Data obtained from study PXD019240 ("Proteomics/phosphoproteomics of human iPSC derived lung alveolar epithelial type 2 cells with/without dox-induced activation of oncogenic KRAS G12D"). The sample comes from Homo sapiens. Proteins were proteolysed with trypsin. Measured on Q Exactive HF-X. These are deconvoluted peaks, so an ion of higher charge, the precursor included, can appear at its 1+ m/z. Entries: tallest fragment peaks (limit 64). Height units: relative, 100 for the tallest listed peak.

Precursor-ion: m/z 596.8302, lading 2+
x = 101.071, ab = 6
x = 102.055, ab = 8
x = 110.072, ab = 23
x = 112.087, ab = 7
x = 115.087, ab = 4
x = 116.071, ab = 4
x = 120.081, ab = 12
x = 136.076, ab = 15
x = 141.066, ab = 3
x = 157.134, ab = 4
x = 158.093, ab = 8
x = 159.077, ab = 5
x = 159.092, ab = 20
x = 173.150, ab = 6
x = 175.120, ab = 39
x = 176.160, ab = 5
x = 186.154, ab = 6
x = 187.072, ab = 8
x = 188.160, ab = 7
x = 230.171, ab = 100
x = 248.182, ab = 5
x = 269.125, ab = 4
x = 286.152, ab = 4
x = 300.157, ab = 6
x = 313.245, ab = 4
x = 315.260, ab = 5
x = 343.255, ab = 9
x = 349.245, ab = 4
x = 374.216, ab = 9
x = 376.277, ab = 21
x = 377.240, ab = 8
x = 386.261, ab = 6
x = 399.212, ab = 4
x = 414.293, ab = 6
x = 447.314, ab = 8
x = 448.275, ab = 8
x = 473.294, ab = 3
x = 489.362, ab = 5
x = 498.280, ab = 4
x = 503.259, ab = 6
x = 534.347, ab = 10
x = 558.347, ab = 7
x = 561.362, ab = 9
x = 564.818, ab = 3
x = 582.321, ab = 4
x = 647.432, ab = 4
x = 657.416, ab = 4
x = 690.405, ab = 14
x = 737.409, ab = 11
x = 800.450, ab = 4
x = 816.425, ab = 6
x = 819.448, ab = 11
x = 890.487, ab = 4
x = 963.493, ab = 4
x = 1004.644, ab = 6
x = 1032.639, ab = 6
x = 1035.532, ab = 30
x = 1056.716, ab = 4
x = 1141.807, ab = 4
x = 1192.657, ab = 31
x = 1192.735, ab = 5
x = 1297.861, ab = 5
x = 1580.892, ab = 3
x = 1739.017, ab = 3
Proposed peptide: (tmt)-FALEEAQR [0.99]
Mods: a TMT 6/10/11-plex tag on the N-terminus
Calculated monoisotopic mass: 1191.6451 Da
Explained intensity: 48%
Source protein: Oxysterol-binding protein-related protein 5 (OSBPL5, Q9H0X9)
Protein positions: 671-678
Protein's organism: Homo sapiens
Neutral mass: 1191.646 Da
Fragment annotation: 101.071 = immonium Q, 102.055 = immonium E, 112.087 = immonium R-NH3, 120.081 = immonium F, 158.093 = y1-NH3, 175.120 = y1, 230.171 = tag ion, 286.152 = y2-NH3, 349.245 = a1, 374.216 = y3, 377.240 = b1, 448.275 = b2, 503.259 = y4, 561.362 = b3, 690.405 = b4, 816.425 = y7, 819.448 = b5, 890.487 = b6, 1192.657 = precursor